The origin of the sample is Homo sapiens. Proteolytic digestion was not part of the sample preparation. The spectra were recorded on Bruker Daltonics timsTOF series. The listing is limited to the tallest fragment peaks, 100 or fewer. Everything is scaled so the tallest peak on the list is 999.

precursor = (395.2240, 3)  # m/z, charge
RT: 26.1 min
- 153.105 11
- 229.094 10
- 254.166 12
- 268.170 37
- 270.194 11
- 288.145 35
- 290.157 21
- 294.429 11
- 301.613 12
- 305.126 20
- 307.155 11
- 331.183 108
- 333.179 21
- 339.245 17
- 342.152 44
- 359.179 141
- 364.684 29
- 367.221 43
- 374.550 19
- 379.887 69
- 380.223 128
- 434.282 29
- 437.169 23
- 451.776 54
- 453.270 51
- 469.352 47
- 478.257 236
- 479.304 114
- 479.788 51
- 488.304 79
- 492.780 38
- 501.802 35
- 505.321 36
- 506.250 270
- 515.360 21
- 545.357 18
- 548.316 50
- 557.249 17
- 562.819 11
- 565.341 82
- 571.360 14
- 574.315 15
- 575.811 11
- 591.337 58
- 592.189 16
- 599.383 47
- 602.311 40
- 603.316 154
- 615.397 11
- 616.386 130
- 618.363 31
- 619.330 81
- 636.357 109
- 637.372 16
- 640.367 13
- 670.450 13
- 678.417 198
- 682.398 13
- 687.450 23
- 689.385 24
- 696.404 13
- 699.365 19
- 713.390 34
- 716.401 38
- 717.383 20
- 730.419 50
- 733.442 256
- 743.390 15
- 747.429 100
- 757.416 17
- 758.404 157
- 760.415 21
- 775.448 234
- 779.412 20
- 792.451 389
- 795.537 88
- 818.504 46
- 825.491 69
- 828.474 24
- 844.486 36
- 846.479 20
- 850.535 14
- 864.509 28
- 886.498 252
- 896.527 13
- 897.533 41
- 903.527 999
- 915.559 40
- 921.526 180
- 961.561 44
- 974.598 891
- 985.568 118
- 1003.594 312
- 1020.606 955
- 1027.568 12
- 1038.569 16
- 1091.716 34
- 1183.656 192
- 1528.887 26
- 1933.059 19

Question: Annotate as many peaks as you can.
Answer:
m/z 565.34: y4
m/z 678.42: y5 +L
m/z 825.49: y6 +F
m/z 896.53: y7 +A
m/z 1027.57: y8 +M
m/z 288.15: b2 +RM
m/z 359.18: b3 +A
m/z 506.25: b4 +F
m/z 619.33: b5 +L
m/z 903.53: b7 +RK
m/z 501.80: b8^2+ +V
m/z 548.32: y4-17
m/z 342.15: b3-17
m/z 602.31: b5-17
m/z 757.42: b6-18
m/z 758.40: b6-17
m/z 886.50: b7-17
m/z 985.57: b8-17
m/z 478.26: a4
m/z 591.34: a5
m/z 1183.66: parent
m/z 545.36: int. FLRK

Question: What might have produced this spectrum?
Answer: RMAFLRKVY
Certainty: 0.99
Other candidates: none in contention

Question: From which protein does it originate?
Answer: Protein lifeguard 4 (TMBIM4, Q9HC24), residues 31 to 39.

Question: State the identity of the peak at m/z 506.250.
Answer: The ion b4 gives the peak at m/z 506.250; it corresponds to the first 4 residues (RMAF), charge 1+.

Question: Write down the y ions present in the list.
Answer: y4, y5, y6, y7 and y8.

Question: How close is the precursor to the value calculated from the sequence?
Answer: The m/z calculates to 395.2305, so the error is -16.4 ppm.